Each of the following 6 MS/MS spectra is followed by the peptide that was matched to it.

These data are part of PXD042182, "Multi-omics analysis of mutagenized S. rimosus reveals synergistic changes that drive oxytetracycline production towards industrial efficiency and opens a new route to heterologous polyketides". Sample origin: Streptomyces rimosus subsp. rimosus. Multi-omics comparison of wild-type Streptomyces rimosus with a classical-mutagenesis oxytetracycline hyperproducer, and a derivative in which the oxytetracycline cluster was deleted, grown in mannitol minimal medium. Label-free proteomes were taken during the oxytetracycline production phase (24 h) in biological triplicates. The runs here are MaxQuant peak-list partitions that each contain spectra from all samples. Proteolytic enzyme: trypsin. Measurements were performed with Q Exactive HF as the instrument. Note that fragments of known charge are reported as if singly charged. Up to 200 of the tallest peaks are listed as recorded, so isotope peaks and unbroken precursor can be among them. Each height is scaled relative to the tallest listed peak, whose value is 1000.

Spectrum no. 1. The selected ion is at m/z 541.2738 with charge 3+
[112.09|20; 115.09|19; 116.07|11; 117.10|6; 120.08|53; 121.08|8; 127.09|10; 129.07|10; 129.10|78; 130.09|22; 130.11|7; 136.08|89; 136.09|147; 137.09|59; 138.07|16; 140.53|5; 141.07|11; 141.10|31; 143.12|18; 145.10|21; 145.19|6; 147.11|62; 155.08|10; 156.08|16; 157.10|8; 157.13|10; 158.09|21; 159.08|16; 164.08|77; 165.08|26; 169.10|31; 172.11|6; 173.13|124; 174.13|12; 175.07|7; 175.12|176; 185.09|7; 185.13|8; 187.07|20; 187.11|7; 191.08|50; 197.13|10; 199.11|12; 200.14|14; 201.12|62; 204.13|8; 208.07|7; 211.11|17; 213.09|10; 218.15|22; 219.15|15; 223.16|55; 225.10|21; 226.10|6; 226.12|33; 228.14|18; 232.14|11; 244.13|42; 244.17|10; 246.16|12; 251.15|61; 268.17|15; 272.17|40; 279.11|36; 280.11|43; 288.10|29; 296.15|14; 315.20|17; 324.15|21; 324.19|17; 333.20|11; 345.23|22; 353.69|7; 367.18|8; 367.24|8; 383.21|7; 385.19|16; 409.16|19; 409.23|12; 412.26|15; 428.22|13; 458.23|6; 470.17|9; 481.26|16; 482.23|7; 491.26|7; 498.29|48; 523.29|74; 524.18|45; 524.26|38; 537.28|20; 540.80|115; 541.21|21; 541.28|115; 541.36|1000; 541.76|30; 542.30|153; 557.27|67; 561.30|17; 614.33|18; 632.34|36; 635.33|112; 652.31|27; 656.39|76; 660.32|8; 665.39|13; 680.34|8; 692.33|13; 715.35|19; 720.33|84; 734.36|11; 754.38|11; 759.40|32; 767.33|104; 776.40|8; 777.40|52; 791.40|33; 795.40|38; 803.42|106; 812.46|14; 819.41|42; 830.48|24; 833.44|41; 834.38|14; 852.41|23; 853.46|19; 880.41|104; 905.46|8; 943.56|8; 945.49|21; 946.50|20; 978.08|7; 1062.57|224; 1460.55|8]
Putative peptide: RDVGEYVPAPEHPR
Posterior probability: 99%
Runners-up: none in contention
Interpreted peaks: imm R-NH3 112.09 | imm Y 136.08 | y1-NH3 158.09 | y1 175.12 | internal VPA 268.17 | y2 272.17 | y6²⁺ 353.69 | y3 409.23 | prec³⁺ 541.28 | b5 557.27 | y5 635.33 | a6 692.33 | b13-H2O²⁺ 715.35 | b6 720.33 | a7 791.40 | y7 803.42 | b7 819.41

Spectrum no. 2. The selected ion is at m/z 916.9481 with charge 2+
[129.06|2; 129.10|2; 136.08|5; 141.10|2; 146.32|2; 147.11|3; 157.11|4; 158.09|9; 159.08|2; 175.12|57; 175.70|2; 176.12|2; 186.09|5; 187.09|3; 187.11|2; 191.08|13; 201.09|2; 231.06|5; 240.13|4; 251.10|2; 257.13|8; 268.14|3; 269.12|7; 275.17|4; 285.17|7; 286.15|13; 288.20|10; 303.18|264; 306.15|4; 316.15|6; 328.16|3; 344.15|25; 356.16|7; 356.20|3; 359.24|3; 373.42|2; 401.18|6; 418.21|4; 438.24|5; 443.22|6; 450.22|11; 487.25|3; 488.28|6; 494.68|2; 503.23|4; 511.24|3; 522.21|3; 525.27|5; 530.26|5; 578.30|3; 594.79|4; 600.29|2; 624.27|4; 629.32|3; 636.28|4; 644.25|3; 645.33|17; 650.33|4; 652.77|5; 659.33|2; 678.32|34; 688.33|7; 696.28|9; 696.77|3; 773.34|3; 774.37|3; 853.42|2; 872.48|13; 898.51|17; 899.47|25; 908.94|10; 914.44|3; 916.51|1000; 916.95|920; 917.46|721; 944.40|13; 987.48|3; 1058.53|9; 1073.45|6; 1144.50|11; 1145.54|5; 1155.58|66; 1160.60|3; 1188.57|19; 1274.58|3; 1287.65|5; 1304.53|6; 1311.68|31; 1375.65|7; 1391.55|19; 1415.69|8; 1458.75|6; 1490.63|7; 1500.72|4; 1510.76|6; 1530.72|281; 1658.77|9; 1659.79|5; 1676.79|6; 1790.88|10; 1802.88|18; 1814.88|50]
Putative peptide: SAFSERPGVQEVQDQR
Posterior probability: 99%
Runners-up: none in contention
Interpreted peaks: y1-H2O 157.11 | y1-NH3 158.09 | b2 159.08 | y1 175.12 | y1 M+1 176.12 | y2-NH3 286.15 | y2 303.18 | b3 306.15 | y3-NH3 401.18 | y3 418.21 | y10²⁺ 578.30 | b11²⁺ 594.79 | y5 645.33 | a6 650.33 | b6 678.32 | b9-NH3 914.44 | prec²⁺ 916.95 | prec²⁺ M+1 917.46 | y9 1058.53 | y10 1155.58 | b11 1188.57 | b12 1287.65 | y11 1311.68 | b13 1415.69 | b14 1530.72 | b15 1658.77 | b15 M+1 1659.79

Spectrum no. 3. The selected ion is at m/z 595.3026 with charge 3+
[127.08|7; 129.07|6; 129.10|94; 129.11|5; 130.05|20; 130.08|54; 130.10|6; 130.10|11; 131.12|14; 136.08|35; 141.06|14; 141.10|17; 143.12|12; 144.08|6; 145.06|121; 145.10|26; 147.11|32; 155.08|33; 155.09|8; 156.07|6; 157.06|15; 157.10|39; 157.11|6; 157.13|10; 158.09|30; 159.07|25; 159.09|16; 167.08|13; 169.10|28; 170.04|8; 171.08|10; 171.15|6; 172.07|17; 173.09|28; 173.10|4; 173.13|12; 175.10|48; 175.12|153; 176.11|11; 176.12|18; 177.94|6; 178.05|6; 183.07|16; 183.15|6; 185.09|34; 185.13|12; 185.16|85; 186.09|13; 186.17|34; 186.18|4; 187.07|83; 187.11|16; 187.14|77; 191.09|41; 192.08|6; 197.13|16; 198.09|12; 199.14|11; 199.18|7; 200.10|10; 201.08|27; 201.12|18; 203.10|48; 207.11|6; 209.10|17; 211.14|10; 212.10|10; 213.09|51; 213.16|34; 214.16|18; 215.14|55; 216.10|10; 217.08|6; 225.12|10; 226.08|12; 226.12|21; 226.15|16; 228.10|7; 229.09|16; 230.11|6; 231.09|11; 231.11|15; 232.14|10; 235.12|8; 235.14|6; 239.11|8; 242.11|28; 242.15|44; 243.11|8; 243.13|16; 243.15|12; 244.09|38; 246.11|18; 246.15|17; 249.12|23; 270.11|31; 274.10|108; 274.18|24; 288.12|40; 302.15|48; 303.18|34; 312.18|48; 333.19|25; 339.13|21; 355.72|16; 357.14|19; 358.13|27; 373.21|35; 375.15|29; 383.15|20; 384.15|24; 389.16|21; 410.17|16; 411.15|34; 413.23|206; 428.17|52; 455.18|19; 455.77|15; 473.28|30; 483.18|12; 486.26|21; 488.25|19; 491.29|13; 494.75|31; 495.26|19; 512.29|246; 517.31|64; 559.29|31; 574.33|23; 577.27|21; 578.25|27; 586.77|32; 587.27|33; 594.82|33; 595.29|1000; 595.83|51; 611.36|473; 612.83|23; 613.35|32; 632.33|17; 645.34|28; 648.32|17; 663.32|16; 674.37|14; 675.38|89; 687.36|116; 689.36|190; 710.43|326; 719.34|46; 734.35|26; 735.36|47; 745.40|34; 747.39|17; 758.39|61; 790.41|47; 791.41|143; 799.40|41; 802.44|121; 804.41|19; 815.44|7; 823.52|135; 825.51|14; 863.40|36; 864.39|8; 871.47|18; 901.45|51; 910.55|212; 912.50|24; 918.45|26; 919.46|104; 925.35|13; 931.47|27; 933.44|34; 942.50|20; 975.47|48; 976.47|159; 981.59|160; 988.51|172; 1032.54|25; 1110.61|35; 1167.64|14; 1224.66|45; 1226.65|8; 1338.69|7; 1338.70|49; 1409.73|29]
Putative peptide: SGETANGGEASLVVVTHR
Posterior probability: 99%
Runners-up: none in contention
Interpreted peaks: imm R 129.11 | internal AS-H2O 141.06 | internal NG-CO 144.08 | b2 145.06 | internal TA-CO 145.10 | internal TA-H2O 155.08 | y1-H2O 157.11 | y1-NH3 158.09 | internal AS 159.07 | internal VV-CO 171.15 | internal NG 172.07 | internal TA 173.09 | internal SL-CO 173.13 | y1 175.12 | y1 M+1 176.12 | internal EA-H2O 183.07 | internal LV-CO 185.16 | internal AN 186.09 | internal GE 187.07 | internal VV 199.14 | internal EA 201.08 | internal SL 201.12 | internal LV 213.16 | internal GGE-H2O 226.08 | internal NGG 229.09 | internal TH 239.11 | internal ANG 243.11 | internal GGE 244.09 | a3 246.11 | b3 274.10 | internal GET 288.12 | y2 312.18 | y6²⁺ 355.72 | b4-H2O 357.14 | internal NGGE 358.13 | b4 375.15 | y3 413.23 | b5-H2O 428.17 | y8²⁺ 455.77 | y9²⁺ 491.29 | y4 512.29 | y5 611.36 | y12²⁺ 612.83 | y6 710.43 | y15-NH3²⁺ 747.39 | y7 823.52 | y8 910.55 | y9 981.59 | y10 1110.61 | y11 1167.64 | y12 1224.66 | y13 1338.70 | y14 1409.73

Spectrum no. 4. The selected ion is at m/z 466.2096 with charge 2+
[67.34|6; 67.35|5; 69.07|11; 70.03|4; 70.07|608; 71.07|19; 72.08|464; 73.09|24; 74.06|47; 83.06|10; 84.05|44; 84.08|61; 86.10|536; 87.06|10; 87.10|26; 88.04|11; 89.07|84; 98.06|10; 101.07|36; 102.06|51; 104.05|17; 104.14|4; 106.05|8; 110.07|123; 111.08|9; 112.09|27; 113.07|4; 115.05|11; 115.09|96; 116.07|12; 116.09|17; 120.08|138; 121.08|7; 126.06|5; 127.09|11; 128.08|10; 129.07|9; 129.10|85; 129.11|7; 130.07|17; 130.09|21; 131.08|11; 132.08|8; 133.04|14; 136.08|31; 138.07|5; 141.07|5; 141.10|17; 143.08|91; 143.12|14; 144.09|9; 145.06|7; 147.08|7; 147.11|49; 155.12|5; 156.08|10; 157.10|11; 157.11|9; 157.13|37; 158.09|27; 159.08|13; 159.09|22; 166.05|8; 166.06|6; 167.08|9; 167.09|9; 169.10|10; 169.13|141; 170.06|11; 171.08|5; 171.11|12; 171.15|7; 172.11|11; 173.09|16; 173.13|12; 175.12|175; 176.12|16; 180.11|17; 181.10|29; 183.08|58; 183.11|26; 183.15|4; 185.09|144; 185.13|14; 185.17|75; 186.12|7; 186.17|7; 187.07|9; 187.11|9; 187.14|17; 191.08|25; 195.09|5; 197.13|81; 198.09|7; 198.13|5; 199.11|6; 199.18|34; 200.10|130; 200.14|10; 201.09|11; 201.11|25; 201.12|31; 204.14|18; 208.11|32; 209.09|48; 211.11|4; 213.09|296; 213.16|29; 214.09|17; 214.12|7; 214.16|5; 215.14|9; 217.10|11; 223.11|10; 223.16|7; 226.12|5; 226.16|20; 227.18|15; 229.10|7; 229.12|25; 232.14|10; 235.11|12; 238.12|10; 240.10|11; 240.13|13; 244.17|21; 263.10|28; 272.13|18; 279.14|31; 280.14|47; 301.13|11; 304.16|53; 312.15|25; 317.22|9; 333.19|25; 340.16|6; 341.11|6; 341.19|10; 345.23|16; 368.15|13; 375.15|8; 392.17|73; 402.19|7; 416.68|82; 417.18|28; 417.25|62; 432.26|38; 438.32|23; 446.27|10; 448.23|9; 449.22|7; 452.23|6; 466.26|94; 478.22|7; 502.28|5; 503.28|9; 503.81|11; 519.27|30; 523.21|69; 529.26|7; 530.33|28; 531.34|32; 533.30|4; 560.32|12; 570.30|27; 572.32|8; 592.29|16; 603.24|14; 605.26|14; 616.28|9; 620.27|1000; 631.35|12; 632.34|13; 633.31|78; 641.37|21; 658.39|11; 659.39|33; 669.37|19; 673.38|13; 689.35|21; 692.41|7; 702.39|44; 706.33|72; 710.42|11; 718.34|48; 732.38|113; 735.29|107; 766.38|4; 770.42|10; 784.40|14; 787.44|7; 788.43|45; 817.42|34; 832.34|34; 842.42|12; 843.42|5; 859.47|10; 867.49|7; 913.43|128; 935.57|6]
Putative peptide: VPDPMGC(cam)R
Posterior probability: 99%
Runners-up: none in contention
Interpreted peaks: imm P 70.07 | imm P M+1 71.07 | imm V 72.08 | imm V M+1 73.09 | imm D 88.04 | imm M 104.05 | imm R-NH3 112.09 | imm R 129.11 | imm C(cam) 133.04 | y1-H2O 157.11 | y1-NH3 158.09 | a2 169.13 | y1 175.12 | y1 M+1 176.12 | internal PD-CO 185.09 | b2 197.13 | b2 M+1 198.13 | internal PM-CO 201.11 | internal PD 213.09 | internal PD M+1 214.09 | internal PM 229.10 | b3 312.15 | y6²⁺ 368.15 | y3-NH3 375.15 | y3 392.17 | y7²⁺ 416.68 | y4 523.21 | y5-NH3 603.24 | y5 620.27 | y6 735.29 | y7 832.34

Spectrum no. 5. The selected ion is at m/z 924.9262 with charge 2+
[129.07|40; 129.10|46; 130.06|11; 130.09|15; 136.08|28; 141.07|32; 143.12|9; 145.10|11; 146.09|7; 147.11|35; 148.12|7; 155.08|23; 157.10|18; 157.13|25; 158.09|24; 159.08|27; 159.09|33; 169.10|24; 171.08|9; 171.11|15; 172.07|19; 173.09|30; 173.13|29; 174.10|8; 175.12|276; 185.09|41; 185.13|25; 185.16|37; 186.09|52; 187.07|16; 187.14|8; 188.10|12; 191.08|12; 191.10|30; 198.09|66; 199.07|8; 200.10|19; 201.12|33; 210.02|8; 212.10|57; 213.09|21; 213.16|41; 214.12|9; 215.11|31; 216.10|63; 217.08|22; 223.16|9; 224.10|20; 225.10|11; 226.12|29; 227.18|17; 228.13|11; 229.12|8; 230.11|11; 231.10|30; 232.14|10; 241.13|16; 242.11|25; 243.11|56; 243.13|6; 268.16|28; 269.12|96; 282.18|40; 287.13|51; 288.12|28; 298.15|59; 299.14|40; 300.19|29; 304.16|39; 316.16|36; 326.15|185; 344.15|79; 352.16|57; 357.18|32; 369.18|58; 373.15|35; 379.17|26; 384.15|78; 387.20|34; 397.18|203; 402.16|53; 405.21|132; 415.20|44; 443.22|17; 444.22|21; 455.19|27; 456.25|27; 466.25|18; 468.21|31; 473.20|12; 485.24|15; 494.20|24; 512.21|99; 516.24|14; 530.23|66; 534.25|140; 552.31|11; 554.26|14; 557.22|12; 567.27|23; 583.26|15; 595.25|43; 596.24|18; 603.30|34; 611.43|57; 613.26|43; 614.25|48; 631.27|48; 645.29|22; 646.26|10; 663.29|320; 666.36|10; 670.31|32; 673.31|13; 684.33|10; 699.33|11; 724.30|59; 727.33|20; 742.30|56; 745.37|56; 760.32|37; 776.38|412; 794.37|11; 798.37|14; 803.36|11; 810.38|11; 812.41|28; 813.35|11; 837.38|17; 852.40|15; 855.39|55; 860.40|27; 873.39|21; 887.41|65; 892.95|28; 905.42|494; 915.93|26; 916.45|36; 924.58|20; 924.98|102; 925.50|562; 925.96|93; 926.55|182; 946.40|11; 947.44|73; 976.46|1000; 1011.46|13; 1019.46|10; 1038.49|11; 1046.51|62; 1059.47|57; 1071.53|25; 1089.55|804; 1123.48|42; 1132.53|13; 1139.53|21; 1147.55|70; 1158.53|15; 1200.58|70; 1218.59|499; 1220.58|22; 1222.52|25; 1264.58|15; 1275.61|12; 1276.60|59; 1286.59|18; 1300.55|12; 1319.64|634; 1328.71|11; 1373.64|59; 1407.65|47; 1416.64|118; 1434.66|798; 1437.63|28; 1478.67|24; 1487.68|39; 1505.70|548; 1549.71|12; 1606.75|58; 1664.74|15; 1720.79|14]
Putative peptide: GAGGTADTELAEIEETER
Posterior probability: 99%
Runners-up: none in contention
Interpreted peaks: b2 129.07 | internal GT-H2O 141.07 | internal TA-CO 145.10 | internal TA-H2O 155.08 | internal LA-CO 157.13 | a3 158.09 | internal GT 159.08 | internal TA 173.09 | internal TA M+1 174.10 | y1 175.12 | internal LA 185.13 | b3 186.09 | internal AD 187.07 | internal GGT-H2O 198.09 | internal DT-H2O 199.07 | internal GTA-H2O 212.10 | internal TE-H2O 213.09 | a4 215.11 | internal GGT 216.10 | internal DT 217.08 | b4-H2O 225.10 | internal GTA 230.11 | internal TE 231.10 | b4 243.11 | internal EL 243.13 | y2-NH3 287.13 | internal TAD 288.12 | y2 304.16 | a5 316.16 | b5-H2O 326.15 | b5 344.15 | y3-H2O 387.20 | b6-H2O 397.18 | y3 405.21 | b6 415.20 | b7-H2O 512.21 | y4-H2O 516.24 | b7 530.23 | y4 534.25 | b8-H2O 613.26 | b8 631.27 | y5-H2O 645.29 | y5-NH3 646.26 | y5 663.29 | b9-H2O 742.30 | b9 760.32 | y6 776.38 | b10-H2O 855.39 | b10 873.39 | y7-H2O 887.41 | y7 905.42 | prec-H2O²⁺ 915.93 | y8 976.46 | y9-H2O 1071.53 | y9 1089.55 | y10-H2O 1200.58 | y10 1218.59 | y11 1319.64 | y12-H2O 1416.64 | y12 1434.66 | y13-H2O 1487.68 | y13 1505.70 | y14 1606.75 | y16 1720.79

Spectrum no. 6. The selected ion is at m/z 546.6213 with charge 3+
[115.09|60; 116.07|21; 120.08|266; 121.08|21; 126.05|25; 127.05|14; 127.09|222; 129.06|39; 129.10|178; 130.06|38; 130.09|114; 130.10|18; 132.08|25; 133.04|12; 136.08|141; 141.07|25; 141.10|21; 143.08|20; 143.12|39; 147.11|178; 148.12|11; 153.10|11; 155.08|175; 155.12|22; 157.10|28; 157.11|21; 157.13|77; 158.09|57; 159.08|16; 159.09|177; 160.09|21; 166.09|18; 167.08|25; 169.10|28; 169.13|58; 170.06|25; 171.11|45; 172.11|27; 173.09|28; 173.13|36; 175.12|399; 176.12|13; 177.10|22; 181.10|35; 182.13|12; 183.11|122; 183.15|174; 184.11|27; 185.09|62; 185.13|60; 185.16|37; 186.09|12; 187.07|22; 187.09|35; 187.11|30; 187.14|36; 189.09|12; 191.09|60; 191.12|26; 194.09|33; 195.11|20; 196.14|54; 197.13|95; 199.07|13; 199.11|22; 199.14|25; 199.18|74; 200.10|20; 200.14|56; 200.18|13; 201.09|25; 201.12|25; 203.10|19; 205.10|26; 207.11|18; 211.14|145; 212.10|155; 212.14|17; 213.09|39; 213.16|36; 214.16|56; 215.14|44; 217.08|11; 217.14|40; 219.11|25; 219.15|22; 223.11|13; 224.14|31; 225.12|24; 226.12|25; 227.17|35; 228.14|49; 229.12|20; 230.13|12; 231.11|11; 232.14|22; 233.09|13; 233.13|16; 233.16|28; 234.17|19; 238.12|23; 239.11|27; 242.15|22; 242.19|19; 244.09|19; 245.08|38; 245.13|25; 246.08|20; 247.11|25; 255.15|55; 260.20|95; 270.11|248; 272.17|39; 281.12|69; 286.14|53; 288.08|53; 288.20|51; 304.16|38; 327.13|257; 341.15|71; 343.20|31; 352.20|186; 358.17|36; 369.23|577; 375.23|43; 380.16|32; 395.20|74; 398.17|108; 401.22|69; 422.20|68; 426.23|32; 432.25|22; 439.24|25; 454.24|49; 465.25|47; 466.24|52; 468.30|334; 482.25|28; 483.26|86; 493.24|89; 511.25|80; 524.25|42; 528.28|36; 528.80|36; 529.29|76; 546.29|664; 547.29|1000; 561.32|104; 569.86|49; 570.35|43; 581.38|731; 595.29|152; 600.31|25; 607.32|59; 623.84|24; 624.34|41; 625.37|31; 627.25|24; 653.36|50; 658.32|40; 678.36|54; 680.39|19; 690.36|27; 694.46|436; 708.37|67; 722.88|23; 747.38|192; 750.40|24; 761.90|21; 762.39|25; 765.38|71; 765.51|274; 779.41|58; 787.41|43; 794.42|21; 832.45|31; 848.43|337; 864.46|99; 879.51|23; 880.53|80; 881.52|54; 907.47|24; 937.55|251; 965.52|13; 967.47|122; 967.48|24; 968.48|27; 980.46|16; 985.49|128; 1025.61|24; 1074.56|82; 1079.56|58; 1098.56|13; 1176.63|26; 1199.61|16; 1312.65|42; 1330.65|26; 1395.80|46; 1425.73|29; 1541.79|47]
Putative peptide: TTSTINLGAALAEYGR
Posterior probability: 90%
Runners-up: none in contention
Interpreted peaks: imm Y 136.08 | y1-H2O 157.11 | y1-NH3 158.09 | y1 175.12 | y1 M+1 176.12 | b2-H2O 185.09 | b2 203.10 | y2 232.14 | y3 395.20 | y9²⁺ 454.24 | y4 524.25 | y5 595.29 | b6-H2O 600.31 | y12²⁺ 624.34 | y6-H2O 690.36 | y6 708.37 | y7-NH3 762.39 | y7 779.41 | y9 907.47